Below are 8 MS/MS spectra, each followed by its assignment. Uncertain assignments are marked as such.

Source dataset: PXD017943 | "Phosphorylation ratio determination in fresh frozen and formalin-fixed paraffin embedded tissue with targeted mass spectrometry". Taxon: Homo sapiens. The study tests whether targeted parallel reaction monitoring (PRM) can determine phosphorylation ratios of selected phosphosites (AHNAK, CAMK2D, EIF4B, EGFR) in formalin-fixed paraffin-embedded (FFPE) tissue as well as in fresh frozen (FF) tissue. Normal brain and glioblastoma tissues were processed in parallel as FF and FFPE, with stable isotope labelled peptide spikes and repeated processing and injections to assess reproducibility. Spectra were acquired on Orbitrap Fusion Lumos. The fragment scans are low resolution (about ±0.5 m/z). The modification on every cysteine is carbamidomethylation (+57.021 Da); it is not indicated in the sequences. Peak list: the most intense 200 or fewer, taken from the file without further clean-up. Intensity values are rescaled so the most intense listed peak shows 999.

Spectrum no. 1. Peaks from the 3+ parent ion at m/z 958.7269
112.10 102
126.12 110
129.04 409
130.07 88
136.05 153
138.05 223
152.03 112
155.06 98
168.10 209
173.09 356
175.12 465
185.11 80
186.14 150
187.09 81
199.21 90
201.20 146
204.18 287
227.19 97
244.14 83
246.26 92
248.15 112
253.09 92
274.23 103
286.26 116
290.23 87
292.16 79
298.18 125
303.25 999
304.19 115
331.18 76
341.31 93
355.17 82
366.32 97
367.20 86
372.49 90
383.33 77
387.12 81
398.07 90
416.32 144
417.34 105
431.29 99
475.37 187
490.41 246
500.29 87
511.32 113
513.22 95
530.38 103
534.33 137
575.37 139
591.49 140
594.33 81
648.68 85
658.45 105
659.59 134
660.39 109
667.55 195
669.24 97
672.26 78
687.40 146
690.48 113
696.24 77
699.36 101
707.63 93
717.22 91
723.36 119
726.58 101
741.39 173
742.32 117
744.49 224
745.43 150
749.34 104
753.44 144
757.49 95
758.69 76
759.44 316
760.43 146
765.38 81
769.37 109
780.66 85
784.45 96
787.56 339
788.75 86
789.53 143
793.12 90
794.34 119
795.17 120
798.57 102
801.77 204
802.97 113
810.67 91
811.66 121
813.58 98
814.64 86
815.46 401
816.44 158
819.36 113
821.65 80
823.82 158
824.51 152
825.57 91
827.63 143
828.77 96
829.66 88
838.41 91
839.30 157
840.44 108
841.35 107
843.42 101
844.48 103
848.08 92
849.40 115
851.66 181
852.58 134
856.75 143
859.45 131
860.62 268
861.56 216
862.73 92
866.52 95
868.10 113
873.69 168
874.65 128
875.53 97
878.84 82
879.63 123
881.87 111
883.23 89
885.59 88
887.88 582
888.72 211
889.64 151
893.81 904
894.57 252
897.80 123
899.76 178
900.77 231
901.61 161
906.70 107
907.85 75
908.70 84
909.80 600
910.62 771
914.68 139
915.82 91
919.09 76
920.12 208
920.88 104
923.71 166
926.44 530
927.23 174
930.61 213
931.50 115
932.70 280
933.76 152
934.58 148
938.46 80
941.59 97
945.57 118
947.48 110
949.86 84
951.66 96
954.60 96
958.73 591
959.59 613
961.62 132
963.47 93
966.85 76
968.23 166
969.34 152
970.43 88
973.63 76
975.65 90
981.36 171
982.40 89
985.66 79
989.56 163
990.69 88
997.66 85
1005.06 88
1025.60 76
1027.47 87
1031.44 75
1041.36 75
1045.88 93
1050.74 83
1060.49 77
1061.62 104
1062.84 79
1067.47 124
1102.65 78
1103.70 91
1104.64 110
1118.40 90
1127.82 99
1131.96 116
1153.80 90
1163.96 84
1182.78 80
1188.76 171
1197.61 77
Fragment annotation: y(1) = 175.12; y(2) = 303.25; y(4) = 475.37; y(6) = 687.40; y(7) = 744.49; y(8) = 815.46; y(10) = 1067.47; b(13)(2+) = 699.36; y(18)-H2O(2+) = 985.66; y(20)-H2O(2+) = 1102.65; b(3)-H3PO4 = 298.18; b(4)-H3PO4 = 355.17; b(9)-H2O = 1025.60; a(2) = 253.09; prec-H3PO4(3+) = 926.44; y(8)+i = 816.44
First choice: S[+79.9663]LDGAEFSRPASVS[+79.9663]ENHDAGPDGDKR, 35% / S[+79.9663]LDGAEFSRPAS[+79.9663]VSENHDAGPDGDKR, 25% / SLDGAEFS[+79.9663]RPASVS[+79.9663]ENHDAGPDGDKR, 15% / SLDGAEFSRPAS[+79.9663]VS[+79.9663]ENHDAGPDGDKR, 10% / something else, 15%
The fragments leave the site open.
Source protein: Band 4.1-like protein 1 (EPB41L1, Q9H4G0)
Position in protein: 430-455
Precursor neutral mass: 2873.159 Da

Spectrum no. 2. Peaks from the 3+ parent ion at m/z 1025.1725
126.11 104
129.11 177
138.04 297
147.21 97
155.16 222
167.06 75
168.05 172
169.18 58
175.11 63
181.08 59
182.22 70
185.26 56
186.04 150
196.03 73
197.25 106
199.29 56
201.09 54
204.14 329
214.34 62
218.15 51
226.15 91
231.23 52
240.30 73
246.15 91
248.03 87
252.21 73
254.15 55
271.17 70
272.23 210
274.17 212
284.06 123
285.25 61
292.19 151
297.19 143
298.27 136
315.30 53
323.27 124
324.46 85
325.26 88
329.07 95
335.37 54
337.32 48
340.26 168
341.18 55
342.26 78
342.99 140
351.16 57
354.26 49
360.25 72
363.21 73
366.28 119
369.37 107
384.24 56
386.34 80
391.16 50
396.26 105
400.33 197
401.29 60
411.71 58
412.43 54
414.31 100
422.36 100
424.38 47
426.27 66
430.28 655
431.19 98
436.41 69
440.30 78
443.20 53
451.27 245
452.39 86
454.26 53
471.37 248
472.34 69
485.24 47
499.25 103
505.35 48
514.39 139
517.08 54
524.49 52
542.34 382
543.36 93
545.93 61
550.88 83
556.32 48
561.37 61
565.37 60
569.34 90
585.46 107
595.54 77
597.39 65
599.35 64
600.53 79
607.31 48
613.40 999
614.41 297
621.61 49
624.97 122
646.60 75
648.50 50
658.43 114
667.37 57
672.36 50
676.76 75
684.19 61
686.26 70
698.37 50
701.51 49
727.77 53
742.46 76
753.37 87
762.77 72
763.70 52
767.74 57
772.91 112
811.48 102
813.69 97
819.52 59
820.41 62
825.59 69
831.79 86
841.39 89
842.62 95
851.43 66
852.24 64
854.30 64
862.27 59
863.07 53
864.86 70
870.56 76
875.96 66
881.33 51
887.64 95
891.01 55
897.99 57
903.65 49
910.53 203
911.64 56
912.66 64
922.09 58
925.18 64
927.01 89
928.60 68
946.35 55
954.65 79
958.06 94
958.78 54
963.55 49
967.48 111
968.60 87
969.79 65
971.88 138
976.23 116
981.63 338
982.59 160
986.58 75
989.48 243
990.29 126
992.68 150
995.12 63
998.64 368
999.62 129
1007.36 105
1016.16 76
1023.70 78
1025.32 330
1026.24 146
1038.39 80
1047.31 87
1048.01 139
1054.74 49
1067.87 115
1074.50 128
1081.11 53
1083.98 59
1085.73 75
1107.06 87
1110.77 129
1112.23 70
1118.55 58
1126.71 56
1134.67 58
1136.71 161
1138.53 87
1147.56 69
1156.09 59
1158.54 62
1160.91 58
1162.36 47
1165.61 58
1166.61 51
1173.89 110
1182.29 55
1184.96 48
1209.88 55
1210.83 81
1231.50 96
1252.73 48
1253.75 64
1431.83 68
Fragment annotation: y(1) = 147.21; y(4) = 430.28; y(6) = 698.37; y(9) = 967.48; y(11) = 1165.61; y(20)(2+) = 998.64; y(21)(2+) = 1047.31; b(4) = 400.33; b(5) = 471.37; b(6) = 542.34; b(7) = 613.40; b(9) = 811.48; b(10) = 910.53; b(11) = 981.63; b(16) = 1431.83; y(5)-H3PO4 = 499.25; y(11)-H2O = 1147.56; b(2)-H2O = 182.22; b(5)-NH3 = 454.26; b(11)-H2O = 963.55; a(6) = 514.39; prec-H3PO4(3+) = 992.68; b(4)+i = 401.29; y(4)+i = 431.19; b(5)+i = 472.34; b(6)+i = 543.36; b(7)+i = 614.41; y(9)+i = 968.60; b(11)+i = 982.59; y(11)+i = 1166.61
First choice: KAEAAAAPTVAPGPAQPGHVSPTPATTS[+79.9663]PGEK, 50% / KAEAAAAPTVAPGPAQPGHVS[+79.9663]PTPATTSPGEK, 40%
The fragments leave the site open.
Source protein: Numb-like protein (NUMBL, Q9Y6R0)
Position in protein: 243-274
Precursor neutral mass: 3072.496 Da

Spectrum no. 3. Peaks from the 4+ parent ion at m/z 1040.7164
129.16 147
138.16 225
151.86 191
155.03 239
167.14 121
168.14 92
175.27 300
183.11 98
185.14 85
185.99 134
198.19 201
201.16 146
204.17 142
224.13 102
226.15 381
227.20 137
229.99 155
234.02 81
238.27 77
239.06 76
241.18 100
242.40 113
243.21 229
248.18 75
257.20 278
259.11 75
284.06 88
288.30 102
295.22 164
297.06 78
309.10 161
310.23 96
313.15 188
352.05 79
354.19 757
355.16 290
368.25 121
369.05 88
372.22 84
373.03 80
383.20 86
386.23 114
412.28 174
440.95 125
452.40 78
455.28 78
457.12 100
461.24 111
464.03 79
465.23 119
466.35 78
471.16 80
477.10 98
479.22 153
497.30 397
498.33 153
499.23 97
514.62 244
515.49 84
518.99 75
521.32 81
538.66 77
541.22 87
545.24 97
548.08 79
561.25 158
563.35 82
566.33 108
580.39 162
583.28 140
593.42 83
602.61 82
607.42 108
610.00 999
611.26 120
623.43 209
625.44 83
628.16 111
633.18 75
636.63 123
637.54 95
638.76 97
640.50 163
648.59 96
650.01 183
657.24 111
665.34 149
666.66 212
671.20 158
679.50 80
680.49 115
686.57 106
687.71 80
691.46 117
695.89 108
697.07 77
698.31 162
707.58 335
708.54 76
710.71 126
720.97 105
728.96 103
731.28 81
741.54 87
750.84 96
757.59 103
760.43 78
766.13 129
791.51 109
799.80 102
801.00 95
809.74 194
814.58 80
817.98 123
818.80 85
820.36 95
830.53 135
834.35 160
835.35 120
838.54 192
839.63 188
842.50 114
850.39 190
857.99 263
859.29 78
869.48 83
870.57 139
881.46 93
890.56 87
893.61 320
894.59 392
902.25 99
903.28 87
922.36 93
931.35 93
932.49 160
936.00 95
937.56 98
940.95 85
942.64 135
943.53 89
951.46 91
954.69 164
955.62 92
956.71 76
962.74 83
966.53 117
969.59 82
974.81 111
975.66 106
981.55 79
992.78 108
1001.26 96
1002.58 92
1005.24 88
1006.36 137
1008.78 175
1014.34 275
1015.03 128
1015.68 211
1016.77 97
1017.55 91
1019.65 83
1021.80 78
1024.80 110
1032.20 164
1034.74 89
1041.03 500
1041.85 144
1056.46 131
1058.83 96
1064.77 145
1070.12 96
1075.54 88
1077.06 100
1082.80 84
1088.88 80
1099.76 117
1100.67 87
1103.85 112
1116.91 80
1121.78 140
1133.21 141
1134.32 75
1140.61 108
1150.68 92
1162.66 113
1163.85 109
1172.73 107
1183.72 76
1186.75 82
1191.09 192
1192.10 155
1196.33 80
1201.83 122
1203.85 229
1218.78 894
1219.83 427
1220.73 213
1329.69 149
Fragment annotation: none
First choice: unknown
Precursor neutral mass: 4158.836 Da

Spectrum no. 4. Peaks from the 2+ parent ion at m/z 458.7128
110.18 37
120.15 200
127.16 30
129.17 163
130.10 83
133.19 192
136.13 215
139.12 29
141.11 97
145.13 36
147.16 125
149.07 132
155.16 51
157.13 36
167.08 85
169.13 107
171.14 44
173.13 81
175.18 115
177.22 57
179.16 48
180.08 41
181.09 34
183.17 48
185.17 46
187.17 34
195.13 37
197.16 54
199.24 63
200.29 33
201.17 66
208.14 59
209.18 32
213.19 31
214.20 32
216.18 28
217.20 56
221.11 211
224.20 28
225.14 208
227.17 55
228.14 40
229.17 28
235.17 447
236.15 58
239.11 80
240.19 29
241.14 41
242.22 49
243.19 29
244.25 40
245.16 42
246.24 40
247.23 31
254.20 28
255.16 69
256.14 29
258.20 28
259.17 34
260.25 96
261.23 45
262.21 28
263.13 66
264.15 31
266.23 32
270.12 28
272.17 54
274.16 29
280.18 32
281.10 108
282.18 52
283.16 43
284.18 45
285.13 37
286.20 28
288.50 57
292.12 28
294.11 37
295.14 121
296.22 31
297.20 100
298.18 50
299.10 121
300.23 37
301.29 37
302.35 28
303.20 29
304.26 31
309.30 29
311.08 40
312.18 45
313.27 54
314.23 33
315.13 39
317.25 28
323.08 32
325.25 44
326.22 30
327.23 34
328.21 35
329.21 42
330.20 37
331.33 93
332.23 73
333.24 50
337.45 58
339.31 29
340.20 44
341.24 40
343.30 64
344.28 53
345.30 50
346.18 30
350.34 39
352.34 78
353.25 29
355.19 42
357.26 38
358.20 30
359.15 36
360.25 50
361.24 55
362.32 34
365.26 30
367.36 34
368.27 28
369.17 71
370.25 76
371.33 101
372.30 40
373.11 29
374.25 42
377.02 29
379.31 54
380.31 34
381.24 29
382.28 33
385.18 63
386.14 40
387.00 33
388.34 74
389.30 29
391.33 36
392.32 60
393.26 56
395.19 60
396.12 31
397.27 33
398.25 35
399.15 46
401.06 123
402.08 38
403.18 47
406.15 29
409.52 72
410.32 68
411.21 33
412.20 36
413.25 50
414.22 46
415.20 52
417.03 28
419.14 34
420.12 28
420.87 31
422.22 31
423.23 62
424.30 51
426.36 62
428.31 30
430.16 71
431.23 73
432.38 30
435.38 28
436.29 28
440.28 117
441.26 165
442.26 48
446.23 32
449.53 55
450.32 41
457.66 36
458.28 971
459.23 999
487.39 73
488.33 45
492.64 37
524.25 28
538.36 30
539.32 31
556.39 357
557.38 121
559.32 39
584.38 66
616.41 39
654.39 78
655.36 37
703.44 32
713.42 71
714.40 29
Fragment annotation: y(1) = 147.16; y(2) = 260.25; y(3) = 388.34; y(4) = 487.39; y(5) = 654.39; b(2) = 263.13; b(3) = 430.16; y(1)-H2O = 129.17; y(5)-H3PO4 = 556.39; y(6)-H3PO4 = 703.44; b(4)-H3PO4 = 431.23; a(2) = 235.17; imm F = 120.15; y(5)-H3PO4+i = 557.38; y(5)+i = 655.36
First choice: DFS[+79.9663]VQIK, 99%
Modified residues: phosphorylation on S3
Monoisotopic mass: 915.4103 Da
Bond coverage: 5 of 6
Source protein: Vigilin (HDLBP, Q00341)
Position in protein: 902-908
Precursor neutral mass: 915.411 Da

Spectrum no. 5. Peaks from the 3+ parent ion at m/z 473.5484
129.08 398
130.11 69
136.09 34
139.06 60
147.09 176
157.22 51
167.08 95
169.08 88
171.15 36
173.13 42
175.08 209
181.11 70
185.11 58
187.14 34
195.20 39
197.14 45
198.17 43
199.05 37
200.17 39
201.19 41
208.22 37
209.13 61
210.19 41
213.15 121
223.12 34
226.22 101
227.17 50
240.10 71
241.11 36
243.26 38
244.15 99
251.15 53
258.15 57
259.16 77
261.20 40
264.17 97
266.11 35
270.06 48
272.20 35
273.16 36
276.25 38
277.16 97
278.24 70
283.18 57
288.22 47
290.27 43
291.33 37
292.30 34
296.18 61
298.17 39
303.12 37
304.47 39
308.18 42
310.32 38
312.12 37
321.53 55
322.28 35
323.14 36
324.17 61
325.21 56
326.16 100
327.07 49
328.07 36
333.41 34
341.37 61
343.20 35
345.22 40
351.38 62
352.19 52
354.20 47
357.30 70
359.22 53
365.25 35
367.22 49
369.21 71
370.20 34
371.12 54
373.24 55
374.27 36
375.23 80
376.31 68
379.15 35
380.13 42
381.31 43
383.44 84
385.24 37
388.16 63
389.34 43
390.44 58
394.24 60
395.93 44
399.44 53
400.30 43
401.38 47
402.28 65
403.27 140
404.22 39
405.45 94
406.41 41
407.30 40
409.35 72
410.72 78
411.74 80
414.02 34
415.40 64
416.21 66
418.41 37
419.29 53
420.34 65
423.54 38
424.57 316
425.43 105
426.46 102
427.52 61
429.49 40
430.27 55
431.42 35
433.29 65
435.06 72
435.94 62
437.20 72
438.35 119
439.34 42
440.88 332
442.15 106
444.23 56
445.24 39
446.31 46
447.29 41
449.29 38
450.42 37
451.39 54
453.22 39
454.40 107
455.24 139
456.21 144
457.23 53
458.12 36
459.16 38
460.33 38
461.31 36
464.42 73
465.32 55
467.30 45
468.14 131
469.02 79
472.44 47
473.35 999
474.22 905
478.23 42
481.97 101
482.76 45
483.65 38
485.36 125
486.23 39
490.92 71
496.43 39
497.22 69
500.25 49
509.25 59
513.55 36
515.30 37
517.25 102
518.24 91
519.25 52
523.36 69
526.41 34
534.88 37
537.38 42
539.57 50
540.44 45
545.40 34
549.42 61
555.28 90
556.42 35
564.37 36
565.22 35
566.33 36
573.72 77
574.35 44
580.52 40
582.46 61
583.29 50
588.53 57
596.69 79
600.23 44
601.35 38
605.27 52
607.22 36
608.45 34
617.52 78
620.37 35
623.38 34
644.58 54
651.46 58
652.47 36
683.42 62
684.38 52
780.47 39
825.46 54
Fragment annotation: y(1) = 147.09; y(4) = 388.16; y(5) = 485.36; b(2) = 175.08; b(3) = 288.22; b(4) = 359.22; y(1)-H2O = 129.08; y(7)(2+) or b(8)-H2O(2+) = 375.23; prec-H3PO4(3+) = 440.88; y(5)+i = 486.23
First choice: SSIAHSSPS[+79.9663]PPGSK, 70% / SSIAHSS[+79.9663]PSPPGSK, 25%
The fragments leave the site open.
Source protein: TOX high mobility group box family member 2 (TOX2, Q96NM4)
Position in protein: 193-206
Precursor neutral mass: 1417.623 Da

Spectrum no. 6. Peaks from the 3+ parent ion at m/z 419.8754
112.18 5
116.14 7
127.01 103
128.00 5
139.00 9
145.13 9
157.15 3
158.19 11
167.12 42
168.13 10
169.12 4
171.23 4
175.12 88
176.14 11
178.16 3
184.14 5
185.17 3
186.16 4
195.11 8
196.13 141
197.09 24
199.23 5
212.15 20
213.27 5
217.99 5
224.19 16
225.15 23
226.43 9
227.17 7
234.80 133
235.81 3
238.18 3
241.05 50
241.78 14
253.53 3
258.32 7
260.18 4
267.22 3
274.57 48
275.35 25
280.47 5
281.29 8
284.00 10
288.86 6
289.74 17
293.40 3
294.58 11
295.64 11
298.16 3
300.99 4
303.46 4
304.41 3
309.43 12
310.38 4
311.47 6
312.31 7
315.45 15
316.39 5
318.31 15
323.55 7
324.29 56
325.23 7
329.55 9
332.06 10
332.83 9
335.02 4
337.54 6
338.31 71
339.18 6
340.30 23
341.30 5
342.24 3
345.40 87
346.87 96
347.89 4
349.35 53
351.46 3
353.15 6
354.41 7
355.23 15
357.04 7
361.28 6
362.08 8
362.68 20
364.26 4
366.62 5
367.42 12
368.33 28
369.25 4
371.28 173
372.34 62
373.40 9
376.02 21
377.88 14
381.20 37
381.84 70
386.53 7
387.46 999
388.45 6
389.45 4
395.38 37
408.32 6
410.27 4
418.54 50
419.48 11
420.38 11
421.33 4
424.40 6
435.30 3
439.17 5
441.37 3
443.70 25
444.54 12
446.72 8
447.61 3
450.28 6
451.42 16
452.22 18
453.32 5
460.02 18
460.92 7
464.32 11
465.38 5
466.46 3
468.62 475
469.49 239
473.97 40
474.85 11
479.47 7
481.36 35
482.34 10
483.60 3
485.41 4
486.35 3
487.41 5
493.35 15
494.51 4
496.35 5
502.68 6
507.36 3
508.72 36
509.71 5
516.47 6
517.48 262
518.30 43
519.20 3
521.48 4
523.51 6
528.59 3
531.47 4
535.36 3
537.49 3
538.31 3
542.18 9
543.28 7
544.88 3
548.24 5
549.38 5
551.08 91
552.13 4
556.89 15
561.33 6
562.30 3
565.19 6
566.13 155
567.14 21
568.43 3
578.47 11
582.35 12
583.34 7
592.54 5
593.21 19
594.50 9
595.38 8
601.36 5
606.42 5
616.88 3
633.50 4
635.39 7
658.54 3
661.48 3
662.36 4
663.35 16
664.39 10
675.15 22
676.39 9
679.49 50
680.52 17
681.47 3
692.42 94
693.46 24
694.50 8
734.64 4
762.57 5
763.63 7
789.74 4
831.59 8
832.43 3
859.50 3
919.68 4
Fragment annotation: y(1) = 175.12; y(3) = 371.28; y(4)(2+) = 234.80; y(6) = 679.49; y(6)(2+) = 340.30; y(9)(2+) = 517.48; y(9)(3+) = 345.40; b(2) = 225.15; b(2)-H3PO4 = 127.01; b(5)-H3PO4 = 481.36; b(7)-H3PO4 = 692.42; b(7)-H3PO4(2+) = 346.87; b(9)-H3PO4(2+) = 443.70; y(4) or y(8)(2+) = 468.62; prec-H3PO4(3+) = 387.46; y(3)+i = 372.34; b(5)-H3PO4+i = 482.34; y(6)+i = 680.52; b(7)-H3PO4+i = 693.46
First choice: GS[+79.9663]PTRPNPPVR, 98%
Modified residues: phosphorylation on S2
Monoisotopic mass: 1256.6027 Da
Bond coverage: 5 of 10
Source protein: Dihydropyrimidinase-related protein 3 (DPYSL3, Q14195)
Position in protein: 521-531
Precursor neutral mass: 1256.604 Da

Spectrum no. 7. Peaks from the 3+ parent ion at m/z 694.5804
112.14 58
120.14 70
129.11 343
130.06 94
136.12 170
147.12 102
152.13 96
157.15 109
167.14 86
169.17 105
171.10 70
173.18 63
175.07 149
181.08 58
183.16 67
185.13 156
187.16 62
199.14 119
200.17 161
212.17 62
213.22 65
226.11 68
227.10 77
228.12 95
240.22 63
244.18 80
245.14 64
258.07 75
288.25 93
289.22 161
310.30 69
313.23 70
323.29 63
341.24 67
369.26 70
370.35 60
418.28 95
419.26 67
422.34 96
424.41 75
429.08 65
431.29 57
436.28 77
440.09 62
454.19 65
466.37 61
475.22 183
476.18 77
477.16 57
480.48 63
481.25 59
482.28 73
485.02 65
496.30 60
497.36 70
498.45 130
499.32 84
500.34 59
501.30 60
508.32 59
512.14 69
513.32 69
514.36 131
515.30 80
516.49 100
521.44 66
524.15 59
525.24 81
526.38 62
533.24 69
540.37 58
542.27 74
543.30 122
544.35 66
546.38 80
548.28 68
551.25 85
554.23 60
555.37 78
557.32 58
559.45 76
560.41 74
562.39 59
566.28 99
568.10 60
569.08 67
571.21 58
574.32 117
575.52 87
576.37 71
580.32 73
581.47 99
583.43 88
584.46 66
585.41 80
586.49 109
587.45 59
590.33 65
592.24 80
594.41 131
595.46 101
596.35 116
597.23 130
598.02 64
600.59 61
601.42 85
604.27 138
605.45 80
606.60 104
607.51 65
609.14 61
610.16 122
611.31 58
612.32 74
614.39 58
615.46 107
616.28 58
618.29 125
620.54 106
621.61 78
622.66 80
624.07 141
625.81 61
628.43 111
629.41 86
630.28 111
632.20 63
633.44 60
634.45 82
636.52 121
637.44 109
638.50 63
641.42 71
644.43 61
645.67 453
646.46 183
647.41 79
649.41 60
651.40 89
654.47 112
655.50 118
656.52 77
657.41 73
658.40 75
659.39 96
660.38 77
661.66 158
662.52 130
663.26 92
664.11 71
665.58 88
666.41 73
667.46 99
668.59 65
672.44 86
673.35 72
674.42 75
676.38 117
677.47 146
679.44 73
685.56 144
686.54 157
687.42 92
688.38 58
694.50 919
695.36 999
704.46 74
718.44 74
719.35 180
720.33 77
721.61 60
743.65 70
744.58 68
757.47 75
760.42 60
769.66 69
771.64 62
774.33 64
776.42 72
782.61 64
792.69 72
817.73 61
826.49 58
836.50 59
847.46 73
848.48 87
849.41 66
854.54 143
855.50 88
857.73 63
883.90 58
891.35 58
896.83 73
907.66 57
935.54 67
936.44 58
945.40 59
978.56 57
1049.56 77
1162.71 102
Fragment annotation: y(1) = 175.07; y(3) = 289.22; y(4) = 418.28; y(5) = 475.22; y(6) = 604.27; y(7) = 719.35; y(9)(2+) = 508.32; b(2) = 185.13; b(2)-H2O = 167.14; b(5)-H2O = 571.21; a(2) or y(1)-H2O = 157.15; b(15)-H3PO4(2+) or y(8) = 848.48; prec-H3PO4(3+) = 661.66; imm F = 120.14; y(5)+i = 476.18; y(7)+i = 720.33
First choice: IACDEEFSDS[+79.9663]EDEGEGGR, 55% / IACDEEFS[+79.9663]DSEDEGEGGR, 45%
The fragments leave the site open.
Source protein: Histone deacetylase 2 (HDAC2, Q92769)
Position in protein: 415-432
Precursor neutral mass: 2080.719 Da

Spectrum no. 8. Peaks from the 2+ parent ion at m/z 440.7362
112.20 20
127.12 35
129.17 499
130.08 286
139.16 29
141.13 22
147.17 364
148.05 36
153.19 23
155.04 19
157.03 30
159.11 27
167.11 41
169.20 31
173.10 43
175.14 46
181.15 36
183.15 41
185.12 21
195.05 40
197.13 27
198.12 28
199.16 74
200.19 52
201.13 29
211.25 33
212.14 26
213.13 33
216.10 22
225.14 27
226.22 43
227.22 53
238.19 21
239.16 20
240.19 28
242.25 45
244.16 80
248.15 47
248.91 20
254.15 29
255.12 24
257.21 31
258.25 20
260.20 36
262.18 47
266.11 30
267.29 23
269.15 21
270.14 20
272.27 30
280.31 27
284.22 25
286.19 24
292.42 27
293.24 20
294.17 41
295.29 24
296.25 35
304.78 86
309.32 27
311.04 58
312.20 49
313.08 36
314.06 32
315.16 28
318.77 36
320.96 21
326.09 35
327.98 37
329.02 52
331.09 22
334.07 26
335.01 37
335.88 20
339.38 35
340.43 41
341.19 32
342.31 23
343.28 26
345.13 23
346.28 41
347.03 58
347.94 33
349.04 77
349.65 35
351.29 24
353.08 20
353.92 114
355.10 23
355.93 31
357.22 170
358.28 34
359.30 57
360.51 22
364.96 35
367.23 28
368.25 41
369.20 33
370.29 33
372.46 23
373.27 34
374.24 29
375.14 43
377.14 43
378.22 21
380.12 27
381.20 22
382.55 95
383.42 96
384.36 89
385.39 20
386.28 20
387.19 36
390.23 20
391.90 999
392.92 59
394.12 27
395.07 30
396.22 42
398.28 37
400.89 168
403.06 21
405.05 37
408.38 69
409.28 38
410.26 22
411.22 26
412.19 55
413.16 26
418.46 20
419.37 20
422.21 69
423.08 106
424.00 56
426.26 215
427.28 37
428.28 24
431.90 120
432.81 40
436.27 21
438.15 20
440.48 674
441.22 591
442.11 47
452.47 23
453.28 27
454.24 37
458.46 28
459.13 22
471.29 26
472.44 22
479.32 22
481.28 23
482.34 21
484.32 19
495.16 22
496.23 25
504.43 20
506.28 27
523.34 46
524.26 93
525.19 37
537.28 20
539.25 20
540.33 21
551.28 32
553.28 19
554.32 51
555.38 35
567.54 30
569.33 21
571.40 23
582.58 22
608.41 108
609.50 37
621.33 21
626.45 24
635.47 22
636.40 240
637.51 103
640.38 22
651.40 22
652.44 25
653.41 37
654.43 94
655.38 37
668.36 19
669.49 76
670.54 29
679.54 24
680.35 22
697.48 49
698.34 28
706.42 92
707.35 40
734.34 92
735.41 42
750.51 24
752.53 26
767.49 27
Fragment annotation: y(1) = 147.17; y(2) = 244.16; y(3) = 357.22; b(4) = 524.26; b(6) = 734.34; y(1)-H2O = 129.17; b(6)-H3PO4 = 636.40; a(6) = 706.42; b(4)-H3PO4 or y(4)-H2O = 426.26; prec-H3PO4(2+) = 391.90; prec-H2O(2+) = 431.90; y(3)+i = 358.28; b(4)+i = 525.19; b(6)-H3PO4+i = 637.51; b(6)+i = 735.41
First choice: S[+79.9663]RLSLPK, 70% / SRLS[+79.9663]PLK, 20%
Precursor neutral mass: 879.458 Da